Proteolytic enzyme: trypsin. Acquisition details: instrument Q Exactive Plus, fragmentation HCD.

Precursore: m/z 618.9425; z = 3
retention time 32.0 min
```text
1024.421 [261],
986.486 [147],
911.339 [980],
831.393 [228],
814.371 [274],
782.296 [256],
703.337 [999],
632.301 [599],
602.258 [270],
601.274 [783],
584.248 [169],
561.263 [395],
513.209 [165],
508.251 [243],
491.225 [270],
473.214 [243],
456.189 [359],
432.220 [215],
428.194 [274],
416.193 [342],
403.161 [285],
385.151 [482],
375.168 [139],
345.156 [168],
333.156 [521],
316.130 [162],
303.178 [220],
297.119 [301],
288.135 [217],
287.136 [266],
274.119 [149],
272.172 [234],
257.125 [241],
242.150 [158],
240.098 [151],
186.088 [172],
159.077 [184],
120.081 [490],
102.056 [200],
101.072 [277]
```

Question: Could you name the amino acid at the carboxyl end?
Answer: Arginine, i.e. R.

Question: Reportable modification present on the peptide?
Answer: Negative.

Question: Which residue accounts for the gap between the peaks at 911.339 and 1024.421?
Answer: Between the peaks lies a gap of 113.082, matching leucine or isoleucine (L/I), for which the residue mass is 113.084.

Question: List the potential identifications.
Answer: ADAHEEEELQAAEEQR
Certainty: 99%

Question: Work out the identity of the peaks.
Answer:
y2: 303.18
y3: 432.22
y4: 561.26
y5: 632.30
y6: 703.34
y7: 831.39
b7: 782.30
b8: 911.34
b9: 1024.42
y7-NH3: 814.37
b3-H2O: 240.10
a2: 159.08
imm. Q: 101.07
imm. E: 102.06

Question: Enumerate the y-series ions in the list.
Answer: y2, y3, y4, y5, y6 and y7.

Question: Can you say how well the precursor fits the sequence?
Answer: Using the theoretical m/z of 618.9415, one obtains an error of +1.6 ppm.